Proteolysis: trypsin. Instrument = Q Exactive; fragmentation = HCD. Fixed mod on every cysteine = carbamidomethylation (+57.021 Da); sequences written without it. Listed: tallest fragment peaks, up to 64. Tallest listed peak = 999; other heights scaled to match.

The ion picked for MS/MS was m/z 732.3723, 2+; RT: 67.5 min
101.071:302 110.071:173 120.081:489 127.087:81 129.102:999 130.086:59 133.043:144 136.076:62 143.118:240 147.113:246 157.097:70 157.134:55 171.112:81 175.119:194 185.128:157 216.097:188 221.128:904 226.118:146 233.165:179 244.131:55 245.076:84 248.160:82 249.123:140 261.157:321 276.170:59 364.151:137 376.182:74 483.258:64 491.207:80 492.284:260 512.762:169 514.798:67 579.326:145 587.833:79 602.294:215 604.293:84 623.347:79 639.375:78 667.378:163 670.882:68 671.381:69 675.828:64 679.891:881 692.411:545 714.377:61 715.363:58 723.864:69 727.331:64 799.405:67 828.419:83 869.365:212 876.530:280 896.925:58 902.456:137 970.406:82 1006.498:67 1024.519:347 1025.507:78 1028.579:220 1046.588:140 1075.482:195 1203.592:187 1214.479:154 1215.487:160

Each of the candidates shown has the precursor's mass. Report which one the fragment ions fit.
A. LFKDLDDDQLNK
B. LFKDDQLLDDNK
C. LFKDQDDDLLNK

B; LFKDDQLLDDNK.

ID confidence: 0.99
Assignments:
| m/z | ion |
|---|---|
| 101.071 | Imm-Q |
| 120.081 | Imm-F |
| 129.102 | y1-H2O |
| 130.086 | y1-NH3 |
| 147.113 | y1 |
| 233.165 | a2 |
| 244.131 | y2-NH3 |
| 261.157 | b2 |
| 376.182 | y3 |
| 491.207 | y4 |
| 602.294 | b10 2+ |
| 604.293 | y5 |
| 675.828 | y11 2+ |
| 723.864 | precursor-NH3 2+ |
| 828.419 | y7-NH3 |
| 1075.482 | y9 |
| 1203.592 | b10 |